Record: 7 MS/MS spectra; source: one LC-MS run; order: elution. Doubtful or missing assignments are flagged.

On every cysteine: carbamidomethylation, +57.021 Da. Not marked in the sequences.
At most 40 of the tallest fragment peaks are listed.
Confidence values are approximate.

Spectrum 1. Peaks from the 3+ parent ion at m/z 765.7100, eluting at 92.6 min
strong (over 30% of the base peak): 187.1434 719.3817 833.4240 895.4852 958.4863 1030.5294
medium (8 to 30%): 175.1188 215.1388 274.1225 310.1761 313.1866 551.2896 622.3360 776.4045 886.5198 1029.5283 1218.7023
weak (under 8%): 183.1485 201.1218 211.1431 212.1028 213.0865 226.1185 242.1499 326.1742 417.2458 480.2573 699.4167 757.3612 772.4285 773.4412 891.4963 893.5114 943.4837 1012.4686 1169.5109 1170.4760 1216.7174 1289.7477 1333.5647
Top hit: TLEQ[Deamidated]FHLSSMSSLGGPAAFSAR (50%); alternatively TLEQFHLSSMSSLGGPAAFSAR picked at isotope +1 (40%)
Either deamidation, or the instrument picked a heavier isotope.
Fragment annotation, taking the likeliest candidate:
175.1188,y1
480.2573,y4
551.2896,y5
622.3360,y6
719.3817,y7
776.4045,y8
833.4240,y9
215.1388,b2
757.3612,b6
326.1742,b3-H2O
187.1434,a2
201.1218,int(LS)
212.1028,int(GGP)
226.1185,int(GPA)

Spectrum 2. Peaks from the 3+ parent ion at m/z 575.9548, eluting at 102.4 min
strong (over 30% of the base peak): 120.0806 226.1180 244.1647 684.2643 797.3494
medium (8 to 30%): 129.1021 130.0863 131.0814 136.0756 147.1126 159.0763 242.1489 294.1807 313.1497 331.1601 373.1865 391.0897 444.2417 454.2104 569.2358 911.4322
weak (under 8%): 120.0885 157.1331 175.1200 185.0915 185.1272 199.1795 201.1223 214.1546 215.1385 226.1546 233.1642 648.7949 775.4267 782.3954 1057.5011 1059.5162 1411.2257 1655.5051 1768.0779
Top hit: TTQIPQFLLDDCFK (99%)
Modified residues: only the fixed ones
Fragment annotation:
147.1126,y1
294.1807,y2
454.2104,y3
569.2358,y4
684.2643,y5
797.3494,y6
1057.5011,y8
331.1601,b3
444.2417,b4
129.1021,y1-H2O
130.0863,y1-NH3
185.0915,b2-H2O
313.1497,b3-H2O
214.1546,int(QI-CO)
226.1180,int(PQ)
242.1489,int(QI)
373.1865,int(PQF)
391.0897,int(DDC)
120.0806,Imm-F

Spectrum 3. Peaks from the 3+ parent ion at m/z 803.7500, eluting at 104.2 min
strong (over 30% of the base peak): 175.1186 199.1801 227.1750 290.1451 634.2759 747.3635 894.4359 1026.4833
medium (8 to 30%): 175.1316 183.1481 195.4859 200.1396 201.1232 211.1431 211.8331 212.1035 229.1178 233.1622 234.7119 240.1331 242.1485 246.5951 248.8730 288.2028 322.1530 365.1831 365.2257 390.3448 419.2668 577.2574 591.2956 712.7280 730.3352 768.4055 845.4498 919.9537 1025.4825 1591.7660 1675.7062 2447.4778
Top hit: LLGYNEKPINLQMFIGTADDR picked at isotope +1 (85%); alternatively something unlisted (15%)
Modified residues: none
Fragment annotation:
175.1186,y1
290.1451,y2
577.2574,y5
634.2759,y6
747.3635,y7
894.4359,y8
1025.4825,y9
227.1750,b2
730.3352,y7-NH3
365.1831,y7-H2O^2+
199.1801,a2
183.1481,int(PI-CO)
211.1431,int(PI)
242.1485,int(LQ)
1026.4833,y9 isotope

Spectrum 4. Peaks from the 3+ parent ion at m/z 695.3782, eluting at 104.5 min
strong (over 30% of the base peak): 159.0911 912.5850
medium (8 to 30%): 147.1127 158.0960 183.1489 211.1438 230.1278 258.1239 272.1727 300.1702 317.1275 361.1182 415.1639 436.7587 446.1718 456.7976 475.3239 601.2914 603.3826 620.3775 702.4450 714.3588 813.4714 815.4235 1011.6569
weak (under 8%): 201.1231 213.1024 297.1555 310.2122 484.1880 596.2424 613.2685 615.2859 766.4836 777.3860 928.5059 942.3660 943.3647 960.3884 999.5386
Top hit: WASNPGMESLVPLVQSLKK (99%)
Modified residues: none
Fragment annotation:
147.1127,y1
475.3239,y4
603.3826,y5
702.4450,y6
912.5850,y8
456.7976,y8^2+
1011.6569,y9
813.4714,y15^2+
258.1239,b2
613.2685,b6
960.3884,b9
596.2424,b6-NH3
943.3647,b9-NH3
230.1278,a2
183.1489,int(PL-CO)
201.1231,int(SL)
211.1438,int(PL)
310.2122,int(LVP)
415.1639,int(PGME)
159.0911,Imm-W

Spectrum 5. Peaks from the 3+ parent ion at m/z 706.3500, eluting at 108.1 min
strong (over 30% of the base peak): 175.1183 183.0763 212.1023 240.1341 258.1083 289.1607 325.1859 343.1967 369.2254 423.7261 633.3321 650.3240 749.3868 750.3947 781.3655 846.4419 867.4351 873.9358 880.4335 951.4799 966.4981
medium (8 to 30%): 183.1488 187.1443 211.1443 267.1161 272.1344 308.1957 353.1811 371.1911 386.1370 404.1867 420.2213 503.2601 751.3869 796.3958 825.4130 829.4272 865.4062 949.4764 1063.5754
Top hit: EAGIPPGPAVNYAVMFVDNR (90%)
Modified residues: none
Fragment annotation:
175.1183,y1
289.1607,y2
404.1867,y3
503.2601,y4
650.3240,y5
781.3655,y6
880.4335,y7
951.4799,y8
825.4130,y15^2+
873.9358,y16^2+
258.1083,b3
371.1911,b4
272.1344,y2-NH3
865.4062,y16-NH3^2+
183.0763,b2-H2O
353.1811,b4-H2O
343.1967,a4
183.1488,int(IP-CO)
211.1443,int(IP)
308.1957,int(IPP)
325.1859,int(GPAV)
420.2213,int(PPGPA)

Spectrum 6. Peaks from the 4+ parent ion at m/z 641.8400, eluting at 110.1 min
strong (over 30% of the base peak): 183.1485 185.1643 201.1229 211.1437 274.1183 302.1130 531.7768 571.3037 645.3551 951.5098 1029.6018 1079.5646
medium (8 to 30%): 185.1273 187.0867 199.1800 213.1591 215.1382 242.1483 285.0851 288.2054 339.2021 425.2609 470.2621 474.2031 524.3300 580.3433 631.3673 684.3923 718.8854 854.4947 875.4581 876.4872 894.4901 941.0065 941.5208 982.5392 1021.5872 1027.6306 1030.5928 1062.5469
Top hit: VLQASVLDDWFPLQGGQGQVHLR picked at isotope +1 (90%)
Modified residues: none
Fragment annotation:
288.2054,y2
425.2609,y3
524.3300,y4
894.4901,y8
951.5098,y9
1079.5646,y10
645.3551,y12^2+
718.8854,y13^2+
213.1591,b2
1062.5469,y10-NH3
531.7768,y10-NH3^2+
580.3433,b6-H2O
185.1643,a2
339.2021,int(PLQ)

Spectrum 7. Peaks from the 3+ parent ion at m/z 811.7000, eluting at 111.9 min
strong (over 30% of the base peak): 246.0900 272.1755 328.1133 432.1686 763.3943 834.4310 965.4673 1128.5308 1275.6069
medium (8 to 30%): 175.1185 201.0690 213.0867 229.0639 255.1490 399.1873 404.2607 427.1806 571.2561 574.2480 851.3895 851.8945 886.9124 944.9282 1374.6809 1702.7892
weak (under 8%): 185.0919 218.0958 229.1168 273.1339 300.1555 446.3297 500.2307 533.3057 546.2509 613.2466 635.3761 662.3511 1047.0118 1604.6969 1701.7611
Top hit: MNWIDAPDDVFYMATEETRK picked at isotope +1 (90%)
Modified residues: none
Fragment annotation:
404.2607,y3
533.3057,y4
662.3511,y5
763.3943,y6
834.4310,y7
965.4673,y8
1128.5308,y9
1275.6069,y10
1374.6809,y11
1604.6969,y13
1701.7611,y14
851.3895,y14^2+
886.9124,y15^2+
246.0900,b2
432.1686,b3
229.0639,b2-NH3
218.0958,a2
185.0919,int(PD-CO)
213.0867,int(PD)
229.1168,int(ID)
300.1555,int(IDA)
328.1133,int(PDD)
427.1806,int(PDDV)
574.2480,int(PDDVF)
851.8945,y14^2+ isotope

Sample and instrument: The sample was obtained from Homo sapiens. Experimental condition: material: cultured cells; fraction: HILIC fraction 10. Digestion enzyme: trypsin. Fragmentation = HCD.